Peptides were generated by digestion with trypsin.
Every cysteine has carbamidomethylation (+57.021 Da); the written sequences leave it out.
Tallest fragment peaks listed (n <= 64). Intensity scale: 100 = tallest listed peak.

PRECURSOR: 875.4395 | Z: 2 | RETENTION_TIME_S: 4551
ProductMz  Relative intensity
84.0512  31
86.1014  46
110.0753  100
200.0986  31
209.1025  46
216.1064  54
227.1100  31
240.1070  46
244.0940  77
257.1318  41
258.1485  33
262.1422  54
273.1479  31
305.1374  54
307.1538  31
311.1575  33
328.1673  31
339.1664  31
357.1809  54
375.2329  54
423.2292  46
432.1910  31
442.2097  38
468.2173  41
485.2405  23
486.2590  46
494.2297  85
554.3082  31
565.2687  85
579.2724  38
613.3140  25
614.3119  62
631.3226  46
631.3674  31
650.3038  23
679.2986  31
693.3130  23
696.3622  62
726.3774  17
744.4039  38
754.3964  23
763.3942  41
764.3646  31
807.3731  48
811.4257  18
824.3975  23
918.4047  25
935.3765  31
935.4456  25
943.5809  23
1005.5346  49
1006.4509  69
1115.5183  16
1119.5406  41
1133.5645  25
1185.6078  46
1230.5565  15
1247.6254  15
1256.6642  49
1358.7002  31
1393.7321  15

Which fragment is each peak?
262.14 = y2 +DK | 1185.61 = y10 | 1256.66 = y11 +A | 1393.73 = y12 +H | 244.09 = b2 +NE | 357.18 = b3 +I | 494.23 = b4 +H | 565.27 = b5 +A | 807.37 = b7 +NQ | 935.45 = b8 +Q | 468.22 = b8^2+ | 1006.45 = b9 +A | 1119.54 = b10 +I | 1247.63 = b11 +Q | 486.26 = y4-NH3 | 614.31 = y5-NH3 | 339.17 = b3-H2O | 918.40 = b8-NH3

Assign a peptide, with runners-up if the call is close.
1. NEIHANQQAIQQLDK (99%)

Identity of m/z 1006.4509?
The ion b9 accounts for m/z 1006.4509: the first 9 residues (NEIHANQQA), charge 1+.

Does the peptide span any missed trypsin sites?
Zero missed sites.

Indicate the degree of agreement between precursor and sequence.
The deviation from the calculated m/z of 875.4476 is -9.2 ppm.